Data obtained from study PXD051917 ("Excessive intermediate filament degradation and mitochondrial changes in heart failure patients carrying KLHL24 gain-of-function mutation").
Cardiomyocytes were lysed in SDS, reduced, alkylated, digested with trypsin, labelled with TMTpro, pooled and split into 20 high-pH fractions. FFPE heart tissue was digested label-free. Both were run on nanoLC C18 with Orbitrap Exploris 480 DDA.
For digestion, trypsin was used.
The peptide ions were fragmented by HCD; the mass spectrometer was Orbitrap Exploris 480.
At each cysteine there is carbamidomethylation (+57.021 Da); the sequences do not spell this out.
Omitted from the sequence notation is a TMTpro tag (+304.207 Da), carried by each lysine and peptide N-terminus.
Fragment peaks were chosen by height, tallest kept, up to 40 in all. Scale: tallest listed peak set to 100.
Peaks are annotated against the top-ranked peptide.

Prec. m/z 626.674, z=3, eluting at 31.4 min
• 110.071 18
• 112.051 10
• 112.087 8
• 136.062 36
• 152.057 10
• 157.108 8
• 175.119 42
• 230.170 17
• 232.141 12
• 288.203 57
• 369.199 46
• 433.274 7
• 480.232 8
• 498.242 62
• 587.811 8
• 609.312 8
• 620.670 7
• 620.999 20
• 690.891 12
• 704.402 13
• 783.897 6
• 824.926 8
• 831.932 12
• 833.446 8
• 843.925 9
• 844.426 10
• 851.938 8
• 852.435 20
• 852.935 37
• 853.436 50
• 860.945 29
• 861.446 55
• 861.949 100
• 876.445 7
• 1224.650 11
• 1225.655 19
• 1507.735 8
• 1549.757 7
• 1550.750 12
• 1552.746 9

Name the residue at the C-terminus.
Arginine [R].

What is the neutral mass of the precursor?
Mass (neutral) 1877.000 Da, computed as (m/z − 1.00728) × 3.

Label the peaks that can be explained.
y1 at 175.119 | y2 at 232.141 | y3 at 369.199 | y4 at 498.242 | y7++ at 587.811 | b1 at 433.274 | b3 at 704.402 | b4 at 833.446 | b6++ at 690.891 | y1-H2O at 157.108 | y4-H2O at 480.232 | precursor-H2O+++ at 620.670 | precursor-NH3+++ at 620.999 | H immonium at 110.071 | R-NH3 immonium at 112.087

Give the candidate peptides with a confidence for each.
QRDEKDEHGR - 0.99

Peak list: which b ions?
b1, b3, b4 and b6.